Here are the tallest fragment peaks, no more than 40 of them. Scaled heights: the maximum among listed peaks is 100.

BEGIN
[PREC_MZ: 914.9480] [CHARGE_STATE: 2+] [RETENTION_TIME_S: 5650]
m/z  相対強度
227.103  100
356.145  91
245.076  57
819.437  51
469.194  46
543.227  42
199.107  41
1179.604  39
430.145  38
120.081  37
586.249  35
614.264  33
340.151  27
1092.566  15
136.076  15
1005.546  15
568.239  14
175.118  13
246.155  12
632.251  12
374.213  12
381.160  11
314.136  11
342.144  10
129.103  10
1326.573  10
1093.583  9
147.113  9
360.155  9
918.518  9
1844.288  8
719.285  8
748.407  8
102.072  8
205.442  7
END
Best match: QLDEYSSSVANFLQAR as its M+1 isotope (90%)
Mods: none
Chemical formula: C79H122N22O28
Calculated mass: 1826.8799 Da
Matched intensity: 36%
Bond coverage: 9 of 15
Source protein: Long-chain fatty acid transport protein 4 (SLC27A4, Q6P1M0)
Labelled peaks: 819.44 -> y(7), 469.19 -> b(4)-NH3, 1179.60 -> y(11), 120.08 -> F immonium, 340.15 -> b(3)-NH3, 1092.57 -> y(10), 136.08 -> Y immonium, 1005.55 -> y(9), 175.12 -> y(1), 246.16 -> y(2), 632.25 -> b(5)-NH3, 374.21 -> y(3), 918.52 -> y(8), 719.29 -> b(6)-NH3, 748.41 -> y(6)

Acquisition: organism=Homo sapiens. Experimental condition: material: liver tissue; method: LC-MS/MS, Q Exactive HF. Enzyme: trypsin. Fragmented by HCD.